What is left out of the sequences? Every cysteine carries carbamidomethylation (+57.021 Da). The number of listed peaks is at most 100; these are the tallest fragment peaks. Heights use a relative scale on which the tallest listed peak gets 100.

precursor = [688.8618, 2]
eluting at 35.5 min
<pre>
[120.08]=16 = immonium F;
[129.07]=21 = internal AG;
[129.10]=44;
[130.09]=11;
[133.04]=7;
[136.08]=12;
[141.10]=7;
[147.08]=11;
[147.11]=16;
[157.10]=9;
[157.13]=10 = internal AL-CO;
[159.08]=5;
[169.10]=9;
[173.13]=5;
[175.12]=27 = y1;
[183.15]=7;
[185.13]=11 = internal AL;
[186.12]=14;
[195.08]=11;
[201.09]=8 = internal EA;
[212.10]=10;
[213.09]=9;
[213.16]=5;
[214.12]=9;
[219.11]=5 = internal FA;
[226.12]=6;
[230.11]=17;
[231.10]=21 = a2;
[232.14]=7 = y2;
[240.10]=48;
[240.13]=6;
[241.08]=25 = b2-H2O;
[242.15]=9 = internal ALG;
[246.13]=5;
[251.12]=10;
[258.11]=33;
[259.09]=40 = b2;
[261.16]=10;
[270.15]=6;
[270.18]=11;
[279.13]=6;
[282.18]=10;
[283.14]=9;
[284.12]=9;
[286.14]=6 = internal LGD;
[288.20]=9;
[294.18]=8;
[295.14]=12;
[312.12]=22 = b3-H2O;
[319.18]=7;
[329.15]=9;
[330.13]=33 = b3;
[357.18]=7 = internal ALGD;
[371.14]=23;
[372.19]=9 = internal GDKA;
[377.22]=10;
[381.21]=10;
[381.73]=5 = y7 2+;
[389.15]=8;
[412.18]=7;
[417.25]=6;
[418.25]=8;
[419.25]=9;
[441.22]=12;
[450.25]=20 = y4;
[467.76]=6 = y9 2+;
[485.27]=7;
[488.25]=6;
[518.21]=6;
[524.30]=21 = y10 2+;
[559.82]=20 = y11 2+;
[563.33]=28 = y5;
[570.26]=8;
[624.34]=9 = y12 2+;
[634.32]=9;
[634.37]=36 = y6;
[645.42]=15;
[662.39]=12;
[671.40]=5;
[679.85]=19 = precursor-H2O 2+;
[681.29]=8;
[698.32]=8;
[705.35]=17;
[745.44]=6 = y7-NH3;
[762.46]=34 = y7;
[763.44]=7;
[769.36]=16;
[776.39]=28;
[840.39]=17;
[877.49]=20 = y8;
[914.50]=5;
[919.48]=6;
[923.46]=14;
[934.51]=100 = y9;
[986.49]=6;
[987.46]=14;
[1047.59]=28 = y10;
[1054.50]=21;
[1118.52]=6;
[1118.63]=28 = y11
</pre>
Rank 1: EEALGDKAIFAGR, probability 99%
Modifications: none | Elemental formula: C60H97N17O20 | Matched intensity: 46% | Bond coverage: 11 of 12 | Source protein: Beta-enolase (ENO3, P13929) | Residues: 414-426 | Organism: Homo sapiens

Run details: The material is from Homo sapiens. Sample details: clinical group: histologically normal; time: fetal; material: heart; extract: basic reversed-phase peptide fractionation; method: basic reversed-phase fractionation, LTQ Orbitrap Elite; fraction: 02. Ions fragmented via HCD.